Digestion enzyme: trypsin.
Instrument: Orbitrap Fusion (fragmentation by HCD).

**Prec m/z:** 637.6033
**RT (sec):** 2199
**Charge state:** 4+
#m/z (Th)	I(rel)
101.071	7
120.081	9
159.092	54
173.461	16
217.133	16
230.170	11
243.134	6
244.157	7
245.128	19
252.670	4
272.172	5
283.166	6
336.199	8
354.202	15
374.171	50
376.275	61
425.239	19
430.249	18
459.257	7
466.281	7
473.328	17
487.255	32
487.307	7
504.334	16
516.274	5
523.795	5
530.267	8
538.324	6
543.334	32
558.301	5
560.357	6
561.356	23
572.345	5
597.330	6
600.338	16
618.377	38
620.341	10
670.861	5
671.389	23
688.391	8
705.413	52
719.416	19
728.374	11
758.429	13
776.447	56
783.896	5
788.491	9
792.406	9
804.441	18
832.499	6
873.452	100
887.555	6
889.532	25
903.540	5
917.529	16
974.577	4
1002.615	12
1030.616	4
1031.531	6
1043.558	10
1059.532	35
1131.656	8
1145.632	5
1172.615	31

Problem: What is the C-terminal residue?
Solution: Lysine (K)

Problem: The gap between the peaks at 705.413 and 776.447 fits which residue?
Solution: The step is 71.034; alanine (A) has residue mass 71.037 and matches it.

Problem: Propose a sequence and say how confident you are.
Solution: {"(tmt)-EALQSDWLPFELLASGGQK(tmt)": "99%"}

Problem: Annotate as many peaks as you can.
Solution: Q immonium 101.071; F immonium 120.081; W immonium 159.092; PF-CO internal 217.133; tag ion 230.170; EL internal 243.134; y2-NH3^2+ 244.157; PF internal 245.128; y2^2+ 252.670; PFE internal 374.171; y1 376.275; b2 430.249; LPFE internal 487.255; y2-NH3 487.307; y2 504.334; b3 543.334; y3 561.356; PFELL internal 600.338; y4 618.377; b4 671.389; y11^2+ 688.391; y5 705.413; b5 758.429; y6 776.447; b6 873.452; y7 889.532; y8 1002.615; a7 1031.531; b7 1059.532; y9 1131.656; b8 1172.615

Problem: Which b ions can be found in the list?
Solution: b2, b3, b4, b5, b6, b7 and b8.

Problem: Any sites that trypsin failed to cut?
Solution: The peptide contains none.